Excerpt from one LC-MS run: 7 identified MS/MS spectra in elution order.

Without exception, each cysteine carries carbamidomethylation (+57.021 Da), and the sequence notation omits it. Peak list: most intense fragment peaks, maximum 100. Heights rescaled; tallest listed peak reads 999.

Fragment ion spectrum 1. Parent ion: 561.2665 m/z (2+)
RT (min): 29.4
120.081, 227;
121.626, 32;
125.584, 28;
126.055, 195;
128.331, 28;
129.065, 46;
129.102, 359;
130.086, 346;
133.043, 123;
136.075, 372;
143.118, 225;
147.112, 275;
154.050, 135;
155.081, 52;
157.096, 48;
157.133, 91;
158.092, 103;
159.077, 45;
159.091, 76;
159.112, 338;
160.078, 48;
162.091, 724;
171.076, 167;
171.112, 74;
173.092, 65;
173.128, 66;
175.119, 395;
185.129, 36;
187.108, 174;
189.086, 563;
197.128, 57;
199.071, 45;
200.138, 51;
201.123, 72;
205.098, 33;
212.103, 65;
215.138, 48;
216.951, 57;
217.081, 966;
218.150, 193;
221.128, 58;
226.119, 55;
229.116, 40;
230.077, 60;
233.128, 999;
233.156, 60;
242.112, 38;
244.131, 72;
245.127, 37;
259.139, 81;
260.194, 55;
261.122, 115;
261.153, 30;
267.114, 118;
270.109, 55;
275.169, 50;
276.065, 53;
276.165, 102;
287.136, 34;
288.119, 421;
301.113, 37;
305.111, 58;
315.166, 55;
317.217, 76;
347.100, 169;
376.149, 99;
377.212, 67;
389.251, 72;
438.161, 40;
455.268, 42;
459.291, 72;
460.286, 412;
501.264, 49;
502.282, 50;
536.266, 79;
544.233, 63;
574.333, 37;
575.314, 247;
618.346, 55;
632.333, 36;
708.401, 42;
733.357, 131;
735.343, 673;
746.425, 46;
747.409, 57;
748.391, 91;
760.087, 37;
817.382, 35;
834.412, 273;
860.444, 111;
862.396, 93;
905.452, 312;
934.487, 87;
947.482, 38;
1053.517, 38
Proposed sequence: SEAVCDALTR, probability 99%
Fragment assignments: 133.04 -> C(cam) immonium, 158.09 -> y1-NH3+, 175.12 -> y1+, 189.09 -> a2+, 199.07 -> b2-H2O+, 217.08 -> b2+, 259.14 -> y2-NH3+, 270.11 -> b3-H2O+, 276.17 -> y2+, 288.12 -> b3+, 347.10 -> CDA internal, 389.25 -> y3+, 460.29 -> y4+, 575.31 -> y5+, 735.34 -> y6+, 817.38 -> y7-NH3+, 834.41 -> y7+, 905.45 -> y8+

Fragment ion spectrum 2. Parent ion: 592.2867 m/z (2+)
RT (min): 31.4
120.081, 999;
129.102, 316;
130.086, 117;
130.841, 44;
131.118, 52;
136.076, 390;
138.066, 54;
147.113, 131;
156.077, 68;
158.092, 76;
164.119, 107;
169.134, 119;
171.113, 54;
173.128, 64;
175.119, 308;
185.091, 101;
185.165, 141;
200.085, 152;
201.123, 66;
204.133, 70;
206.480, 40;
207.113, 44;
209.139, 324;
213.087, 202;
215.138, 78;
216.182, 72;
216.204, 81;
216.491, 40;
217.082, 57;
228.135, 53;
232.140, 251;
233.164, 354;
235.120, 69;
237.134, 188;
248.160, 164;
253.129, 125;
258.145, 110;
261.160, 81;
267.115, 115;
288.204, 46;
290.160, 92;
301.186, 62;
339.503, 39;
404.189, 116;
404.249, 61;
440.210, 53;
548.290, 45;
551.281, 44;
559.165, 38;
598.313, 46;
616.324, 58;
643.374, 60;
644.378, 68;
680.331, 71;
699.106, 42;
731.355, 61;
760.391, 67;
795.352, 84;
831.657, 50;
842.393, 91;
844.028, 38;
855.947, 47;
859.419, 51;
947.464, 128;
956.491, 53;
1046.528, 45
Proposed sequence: FLQDEM(+15.99)GVTK, probability 99%
Fragment assignments: 120.08 -> F immonium, 129.10 -> y1-H2O+, 130.09 -> y1-NH3+, 147.11 -> y1+, 233.16 -> a2+, 248.16 -> y2+, 258.15 -> GVT internal, 261.16 -> b2+, 404.25 -> y4+, 551.28 -> y5+, 616.32 -> y6-CH4SO+, 680.33 -> y6+, 731.36 -> y7-CH4SO+, 795.35 -> y7+

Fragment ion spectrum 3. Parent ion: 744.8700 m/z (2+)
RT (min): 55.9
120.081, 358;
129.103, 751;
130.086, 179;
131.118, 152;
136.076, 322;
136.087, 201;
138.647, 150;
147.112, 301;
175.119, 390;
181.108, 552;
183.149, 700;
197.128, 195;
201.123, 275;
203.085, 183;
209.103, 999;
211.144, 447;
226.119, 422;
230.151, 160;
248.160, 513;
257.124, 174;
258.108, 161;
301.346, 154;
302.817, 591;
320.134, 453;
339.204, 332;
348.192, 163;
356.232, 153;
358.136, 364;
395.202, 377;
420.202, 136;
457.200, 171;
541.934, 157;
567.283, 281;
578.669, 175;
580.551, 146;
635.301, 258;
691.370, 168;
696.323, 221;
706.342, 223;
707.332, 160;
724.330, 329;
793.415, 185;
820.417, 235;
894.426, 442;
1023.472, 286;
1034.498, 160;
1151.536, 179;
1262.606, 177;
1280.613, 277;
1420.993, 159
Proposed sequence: HAEGSVLVEFGDTK, probability 90%
Fragment assignments: 120.08 -> F immonium, 129.10 -> y1-H2O+, 130.09 -> y1-NH3+, 147.11 -> y1+, 181.11 -> a2+, 209.10 -> b2+, 230.15 -> y2-H2O+, 248.16 -> y2+, 258.11 -> AEG internal, 320.13 -> b3-H2O+, 420.20 -> y4+, 567.28 -> y5+, 696.32 -> y6+, 793.42 -> b8+, 1262.61 -> y12-H2O+, 1280.61 -> y12+

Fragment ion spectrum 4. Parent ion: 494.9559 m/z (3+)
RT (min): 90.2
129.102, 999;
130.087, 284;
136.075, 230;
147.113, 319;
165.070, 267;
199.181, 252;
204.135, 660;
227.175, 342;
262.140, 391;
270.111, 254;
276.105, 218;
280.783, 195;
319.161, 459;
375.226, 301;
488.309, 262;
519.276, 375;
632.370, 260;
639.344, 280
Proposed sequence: AGIKPGDVLISIDGK, probability 90%
Fragment assignments: 129.10 -> y1-H2O+, 130.09 -> y1-NH3+, 147.11 -> y1+, 199.18 -> LI-CO internal, 204.14 -> y2+, 227.18 -> LI internal, 270.11 -> PGD internal, 319.16 -> y3+, 519.28 -> y5+, 632.37 -> y6+, 639.34 -> b7+

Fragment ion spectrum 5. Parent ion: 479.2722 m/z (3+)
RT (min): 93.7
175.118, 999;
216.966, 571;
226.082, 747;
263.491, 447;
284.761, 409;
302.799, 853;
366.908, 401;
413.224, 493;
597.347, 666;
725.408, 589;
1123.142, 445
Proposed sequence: QNELLLQALTHR, probability 90%
Fragment assignments: 175.12 -> y1+, 226.08 -> b2-NH3+, 413.22 -> y3+, 597.35 -> y5+, 725.41 -> y6+

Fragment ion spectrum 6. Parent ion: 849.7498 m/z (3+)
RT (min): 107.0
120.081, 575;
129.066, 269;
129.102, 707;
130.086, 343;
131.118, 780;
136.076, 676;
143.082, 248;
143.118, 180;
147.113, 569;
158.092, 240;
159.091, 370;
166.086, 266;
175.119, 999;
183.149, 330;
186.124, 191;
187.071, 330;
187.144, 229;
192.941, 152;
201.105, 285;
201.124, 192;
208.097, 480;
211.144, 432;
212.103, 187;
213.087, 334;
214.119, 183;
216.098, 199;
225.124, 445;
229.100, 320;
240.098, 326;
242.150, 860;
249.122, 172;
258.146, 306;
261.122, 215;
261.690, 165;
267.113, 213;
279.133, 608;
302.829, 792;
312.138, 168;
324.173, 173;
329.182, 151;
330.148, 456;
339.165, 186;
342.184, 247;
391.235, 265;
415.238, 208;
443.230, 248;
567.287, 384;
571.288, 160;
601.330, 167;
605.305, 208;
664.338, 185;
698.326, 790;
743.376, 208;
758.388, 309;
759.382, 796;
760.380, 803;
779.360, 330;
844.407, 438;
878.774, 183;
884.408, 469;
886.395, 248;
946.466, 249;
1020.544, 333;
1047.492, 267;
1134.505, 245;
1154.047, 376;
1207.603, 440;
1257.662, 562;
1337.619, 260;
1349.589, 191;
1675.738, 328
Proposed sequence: IQSSVTTRPDISQSYWMTYGAR, probability 90%
Fragment assignments: 136.08 -> Y immonium, 158.09 -> y1-NH3+, 159.09 -> W immonium, 175.12 -> y1+, 225.12 -> b2-NH3+, 242.15 -> b2+, 329.18 -> b3+, 567.29 -> y5+, 698.33 -> y6+, 884.41 -> y7+, 1134.51 -> y9+, 1349.59 -> y11+

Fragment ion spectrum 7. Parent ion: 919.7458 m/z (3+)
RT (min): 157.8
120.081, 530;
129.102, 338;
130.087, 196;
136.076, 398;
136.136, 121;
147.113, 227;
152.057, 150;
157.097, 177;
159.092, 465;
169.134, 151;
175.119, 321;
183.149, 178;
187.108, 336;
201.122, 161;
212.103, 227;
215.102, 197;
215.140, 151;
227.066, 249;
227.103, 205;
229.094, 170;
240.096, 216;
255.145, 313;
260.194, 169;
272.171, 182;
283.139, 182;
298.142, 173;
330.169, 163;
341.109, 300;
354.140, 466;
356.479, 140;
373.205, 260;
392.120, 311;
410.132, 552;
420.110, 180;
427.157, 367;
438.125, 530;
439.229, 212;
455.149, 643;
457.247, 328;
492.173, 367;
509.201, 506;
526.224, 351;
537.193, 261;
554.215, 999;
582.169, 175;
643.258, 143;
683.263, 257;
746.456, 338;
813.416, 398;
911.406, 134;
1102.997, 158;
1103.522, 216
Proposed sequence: (-17.03)-QDNNVEMASLEACIRDDLNENAPR, probability 90%
Fragment assignments: 175.12 -> y1+, 227.07 -> b2+, 255.15 -> y2-NH3+, 272.17 -> y2+, 283.14 -> NAP internal, 341.11 -> b3+, 427.16 -> a4+, 438.13 -> b4-NH3+, 455.15 -> b4+, 457.25 -> y4+, 526.22 -> a5+, 537.19 -> b5-NH3+, 554.22 -> b5+, 683.26 -> b6+, 813.42 -> y7+, 911.41 -> y8-NH3+

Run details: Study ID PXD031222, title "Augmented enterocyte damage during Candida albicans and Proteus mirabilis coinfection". The study's record names Candida albicans and Proteus mirabilis HI4320. Conditions of this sample: strain: HI4320; medium: KBM cell culture medium; treatment: none (unconditioned medium); time: 5 h. Digestion enzyme: trypsin. Measured on Q Exactive HF.